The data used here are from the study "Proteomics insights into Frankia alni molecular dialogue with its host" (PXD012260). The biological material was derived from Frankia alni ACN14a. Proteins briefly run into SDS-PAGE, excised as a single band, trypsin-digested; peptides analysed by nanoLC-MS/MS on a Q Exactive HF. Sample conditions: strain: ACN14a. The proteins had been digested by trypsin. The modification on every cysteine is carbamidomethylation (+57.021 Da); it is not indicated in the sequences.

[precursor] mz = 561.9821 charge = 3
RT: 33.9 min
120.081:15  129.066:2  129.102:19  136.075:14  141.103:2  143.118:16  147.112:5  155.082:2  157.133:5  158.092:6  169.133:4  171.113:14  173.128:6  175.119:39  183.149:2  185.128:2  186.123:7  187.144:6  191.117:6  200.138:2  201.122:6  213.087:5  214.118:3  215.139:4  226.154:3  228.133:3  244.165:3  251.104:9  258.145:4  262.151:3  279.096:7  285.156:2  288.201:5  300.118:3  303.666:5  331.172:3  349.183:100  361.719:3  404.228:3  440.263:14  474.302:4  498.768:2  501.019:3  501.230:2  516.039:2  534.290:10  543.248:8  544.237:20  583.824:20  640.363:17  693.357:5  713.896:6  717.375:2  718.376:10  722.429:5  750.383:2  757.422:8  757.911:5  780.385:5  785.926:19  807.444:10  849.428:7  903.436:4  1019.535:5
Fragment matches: y1+ = 175.119 | y4+ = 474.302 | y9++ = 498.768 | y10++ = 534.290 | y11++ = 583.824 | y12++ = 640.363 | y13++ = 713.896 | y14++ = 757.422 | y15++ = 785.926 | b2+ = 171.113 | b3+ = 258.145 | y1-NH3+ = 158.092 | b8-H2O+ = 807.444 | b8-H2O++ = 404.228 | a2+ = 143.118 | imm. F = 120.081
Top hit: LGSFLVAHGRGDSIVR
Match confidence: 99%
Mods: none; Formula: C74H122N24O21